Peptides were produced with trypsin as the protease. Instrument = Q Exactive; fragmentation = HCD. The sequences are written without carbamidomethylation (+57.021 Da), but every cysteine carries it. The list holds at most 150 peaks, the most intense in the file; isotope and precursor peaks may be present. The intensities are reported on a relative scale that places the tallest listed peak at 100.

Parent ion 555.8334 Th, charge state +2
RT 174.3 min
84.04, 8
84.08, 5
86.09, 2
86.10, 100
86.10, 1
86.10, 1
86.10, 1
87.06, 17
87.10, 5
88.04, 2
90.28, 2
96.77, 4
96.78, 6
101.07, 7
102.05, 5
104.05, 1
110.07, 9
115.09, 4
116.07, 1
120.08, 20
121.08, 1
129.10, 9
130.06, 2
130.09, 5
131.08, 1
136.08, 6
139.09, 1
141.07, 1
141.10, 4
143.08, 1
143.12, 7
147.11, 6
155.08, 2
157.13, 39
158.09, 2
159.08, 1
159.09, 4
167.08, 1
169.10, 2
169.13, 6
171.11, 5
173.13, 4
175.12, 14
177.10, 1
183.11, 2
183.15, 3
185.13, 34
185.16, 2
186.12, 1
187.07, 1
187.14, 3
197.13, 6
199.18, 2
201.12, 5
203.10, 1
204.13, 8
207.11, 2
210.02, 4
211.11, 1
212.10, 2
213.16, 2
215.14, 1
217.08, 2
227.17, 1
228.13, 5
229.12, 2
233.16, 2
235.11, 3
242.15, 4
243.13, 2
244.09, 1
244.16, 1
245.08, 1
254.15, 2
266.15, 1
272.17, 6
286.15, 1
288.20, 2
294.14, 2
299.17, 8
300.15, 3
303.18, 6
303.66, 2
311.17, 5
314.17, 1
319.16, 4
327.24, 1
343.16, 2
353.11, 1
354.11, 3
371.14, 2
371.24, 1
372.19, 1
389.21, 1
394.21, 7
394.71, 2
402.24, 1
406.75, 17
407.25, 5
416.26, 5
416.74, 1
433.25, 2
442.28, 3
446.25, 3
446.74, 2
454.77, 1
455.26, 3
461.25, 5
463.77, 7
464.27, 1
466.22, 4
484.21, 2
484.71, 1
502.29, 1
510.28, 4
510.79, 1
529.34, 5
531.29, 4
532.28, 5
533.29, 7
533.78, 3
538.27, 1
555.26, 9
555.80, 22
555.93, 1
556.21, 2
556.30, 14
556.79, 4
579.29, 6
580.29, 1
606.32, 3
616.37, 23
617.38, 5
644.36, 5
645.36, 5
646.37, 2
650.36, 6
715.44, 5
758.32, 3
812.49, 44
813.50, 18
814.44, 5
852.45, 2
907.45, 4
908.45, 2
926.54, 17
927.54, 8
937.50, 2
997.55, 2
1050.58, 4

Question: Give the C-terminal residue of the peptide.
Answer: Arginine, R.

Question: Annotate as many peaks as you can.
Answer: [(84.04, "Q-NH3 immonium"), (86.10, "L/I immonium"), (87.06, "N immonium"), (101.07, "Q immonium"), (157.13, "a(2)"), (158.09, "y(1)-NH3"), (169.13, "internal-PV-CO"), (173.13, "internal-SL-CO"), (175.12, "y(1)"), (183.11, "internal-SL-H2O"), (185.13, "b(2)"), (197.13, "internal-PV"), (199.18, "internal-LL-CO"), (201.12, "internal-SL"), (212.10, "internal-NP"), (227.17, "internal-LL"), (228.13, "internal-LN"), (242.15, "internal-LQ"), (286.15, "y(2)-NH3"), (299.17, "b(3)"), (303.18, "y(2)"), (311.17, "internal-NPV"), (406.75, "y(7)++"), (407.25, "y(7)++ 13C"), (416.26, "y(3)"), (454.77, "y(8)-H2O++"), (455.26, "y(8)-NH3++"), (463.77, "y(8)++"), (464.27, "y(8)++ 13C"), (529.34, "y(4)"), (616.37, "y(5)"), (617.38, "y(5) 13C"), (715.44, "y(6)"), (812.49, "y(7)"), (813.50, "y(7) 13C"), (926.54, "y(8)"), (927.54, "y(8) 13C")]

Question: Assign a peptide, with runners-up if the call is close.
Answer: ALNPVSLLQR
Estimated probability: 99%

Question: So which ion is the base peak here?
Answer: That's L/I immonium at m/z 86.10, in other words the immonium ion of leucine or isoleucine.

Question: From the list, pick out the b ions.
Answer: b2 and b3.

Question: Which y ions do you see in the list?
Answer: y1, y2, y3, y4, y5, y6, y7 and y8.